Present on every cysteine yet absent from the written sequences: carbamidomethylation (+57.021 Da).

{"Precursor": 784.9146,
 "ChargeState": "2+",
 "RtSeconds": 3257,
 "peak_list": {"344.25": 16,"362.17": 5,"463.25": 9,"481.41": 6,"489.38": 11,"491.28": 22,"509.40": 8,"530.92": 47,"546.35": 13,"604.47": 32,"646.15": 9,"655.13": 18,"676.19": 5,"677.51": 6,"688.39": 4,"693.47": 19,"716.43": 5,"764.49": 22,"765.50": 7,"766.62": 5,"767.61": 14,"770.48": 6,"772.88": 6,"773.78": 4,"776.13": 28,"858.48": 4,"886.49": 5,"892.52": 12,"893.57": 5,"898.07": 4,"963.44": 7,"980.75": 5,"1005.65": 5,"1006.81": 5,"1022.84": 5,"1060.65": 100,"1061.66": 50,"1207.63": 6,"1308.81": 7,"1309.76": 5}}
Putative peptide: LFTFPAGAAFGSVQR
Confidence in the match: 99%
Modified residues: none
Molecular formula: C74H109N19O19
Mass error: -0.0 ppm
Matched intensity: 86%
Bonds covered: 9 of 14
Source protein: Leucine-binding protein domain-containing protein (ACA1_109120, L8GCL7)
Taxon: Acanthamoeba castellanii
Identified fragments:
489.38 → y(4)
546.35 → y(5)
693.47 → y(6)
764.49 → y(7)
892.52 → y(9)
963.44 → y(10)
1060.65 → y(11)
530.92 → y(11)++
1207.63 → y(12)
604.47 → y(12)++
1308.81 → y(13)
655.13 → y(13)++
362.17 → b(3)
509.40 → b(4)
677.51 → b(6)
646.15 → y(13)-H2O++
344.25 → b(3)-H2O
491.28 → b(4)-H2O
716.43 → b(7)-H2O
858.48 → b(9)-H2O
1005.65 → b(10)-H2O
481.41 → a(4)
776.13 → precursor-H2O++
765.50 → y(7) M+1
893.57 → y(9) M+1
1061.66 → y(11) M+1
1309.76 → y(13) M+1

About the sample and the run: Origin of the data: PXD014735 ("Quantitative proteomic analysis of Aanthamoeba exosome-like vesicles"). Source species: Acanthamoeba castellanii. The study characterises extracellular vesicles released by the free-living amoeba Acanthamoeba castellanii and tests their effects on host cells. Vesicles purified from culture supernatant were profiled by label-free LC-MS/MS proteomics in a single run. The proteins were cleaved with trypsin. Fragmentation was carried out by CID, with LTQ Orbitrap as the instrument. Fragments were measured at unit resolution, so match them within 0.5 m/z.